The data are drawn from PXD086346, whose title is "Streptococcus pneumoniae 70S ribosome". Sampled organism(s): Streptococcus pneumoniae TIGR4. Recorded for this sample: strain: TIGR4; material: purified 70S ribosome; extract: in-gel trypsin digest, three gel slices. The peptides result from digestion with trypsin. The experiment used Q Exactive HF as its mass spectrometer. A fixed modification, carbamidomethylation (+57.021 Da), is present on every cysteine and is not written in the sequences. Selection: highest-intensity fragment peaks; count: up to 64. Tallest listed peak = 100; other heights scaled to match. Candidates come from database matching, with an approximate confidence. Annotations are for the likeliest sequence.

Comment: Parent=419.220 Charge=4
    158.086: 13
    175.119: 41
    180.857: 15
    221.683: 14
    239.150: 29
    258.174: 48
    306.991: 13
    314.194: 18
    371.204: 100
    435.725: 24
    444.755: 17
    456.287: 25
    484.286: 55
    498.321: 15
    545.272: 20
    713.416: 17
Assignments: 175.119 = y1 +R; 258.174 = y4^2 +AIR; 545.272 = y9^2; 371.204 = b3 +VRD; 484.286 = b4 +L; 314.194 = y2-NH3; 435.725 = y7-NH3^2; 239.150 = b2-NH3
Candidate peptides:
1. VRDLTSDQEDAIRR (prob. 0.90)
Modified residues: none | Elemental formula: C67H116N24O26 | Monoisotopic mass: 1672.8493 Da | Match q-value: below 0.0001 | From protein: Small ribosomal subunit protein uS13 (rpsM, P66392) | Taxon: Streptococcus pneumoniae | Measured neutral mass: 1672.851 Da | Order taken from the database: V1-D3, S6-D10, A11-R13